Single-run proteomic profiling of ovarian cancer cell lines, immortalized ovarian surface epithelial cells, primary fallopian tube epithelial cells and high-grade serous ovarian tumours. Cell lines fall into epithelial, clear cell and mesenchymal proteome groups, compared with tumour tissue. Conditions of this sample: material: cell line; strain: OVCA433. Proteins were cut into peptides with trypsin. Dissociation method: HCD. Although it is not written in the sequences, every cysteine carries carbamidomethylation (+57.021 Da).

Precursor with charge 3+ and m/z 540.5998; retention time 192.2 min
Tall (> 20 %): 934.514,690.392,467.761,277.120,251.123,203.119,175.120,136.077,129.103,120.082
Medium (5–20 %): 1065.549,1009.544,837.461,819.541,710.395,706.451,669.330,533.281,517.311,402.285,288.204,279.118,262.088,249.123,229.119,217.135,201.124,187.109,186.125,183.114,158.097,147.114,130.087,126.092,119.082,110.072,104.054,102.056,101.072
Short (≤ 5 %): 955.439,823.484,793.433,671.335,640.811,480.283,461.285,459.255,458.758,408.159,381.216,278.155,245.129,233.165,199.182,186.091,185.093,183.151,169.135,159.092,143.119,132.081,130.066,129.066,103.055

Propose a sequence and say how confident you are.
- FMFEMPFTQTGKR [99%]

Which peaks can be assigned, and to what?
  175.12 y_1+
  461.29 y_4+
  690.39 y_6+
  837.46 y_7+
  934.51 y_8+
  467.76 y_8++
  1065.55 y_9+
  533.28 y_9++
  671.34 y_11++
  279.12 b_2+
  458.76 y_8-H2O++
  251.12 a_2+
  408.16 int. MFE
  101.07 imm. Q
  102.06 imm. E
  104.05 imm. M
  120.08 imm. F